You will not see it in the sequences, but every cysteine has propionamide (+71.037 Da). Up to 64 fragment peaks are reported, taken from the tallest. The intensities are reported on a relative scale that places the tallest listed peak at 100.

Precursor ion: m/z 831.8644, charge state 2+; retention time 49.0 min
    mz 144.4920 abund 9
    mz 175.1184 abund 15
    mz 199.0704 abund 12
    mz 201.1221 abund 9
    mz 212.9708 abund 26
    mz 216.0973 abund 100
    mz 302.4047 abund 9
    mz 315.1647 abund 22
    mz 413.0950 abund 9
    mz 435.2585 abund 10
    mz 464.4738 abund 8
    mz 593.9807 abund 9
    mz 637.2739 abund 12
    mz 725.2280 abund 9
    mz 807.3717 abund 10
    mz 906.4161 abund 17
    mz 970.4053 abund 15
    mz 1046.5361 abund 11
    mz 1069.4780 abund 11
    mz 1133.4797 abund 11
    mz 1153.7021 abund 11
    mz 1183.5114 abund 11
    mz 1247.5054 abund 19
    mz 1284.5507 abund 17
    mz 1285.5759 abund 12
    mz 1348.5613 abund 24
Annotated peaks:
175.1184 y1 +R
637.2739 y4 +EWM(ox)
807.3717 y6 +GI
970.4053 y7 +M(diox)
1133.4797 y8 +Y
1247.5054 y9 +N
1348.5613 y10 +T
216.0973 b2 +SQ
315.1647 b3 +V
906.4161 y7-CH4SO
1069.4780 y8-CH4SO
1183.5114 y9-CH4SO
199.0704 b2-NH3
201.1221 int VT
Best candidate: SQVTNYM(diox)GIEWM(ox)R (75%) / SQVTNYM(diox)GIEW(ox)MR (15%)
Positional isomers that this scan does not fully resolve.

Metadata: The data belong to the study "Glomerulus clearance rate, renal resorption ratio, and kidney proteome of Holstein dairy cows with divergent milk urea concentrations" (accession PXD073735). The material is from Bos taurus. Experimental condition: strain: German Holstein; material: kidney cortex and medulla; medium: total mixed ration, 15% crude protein. Protease for the digest: trypsin. Acquired on Q Exactive HF.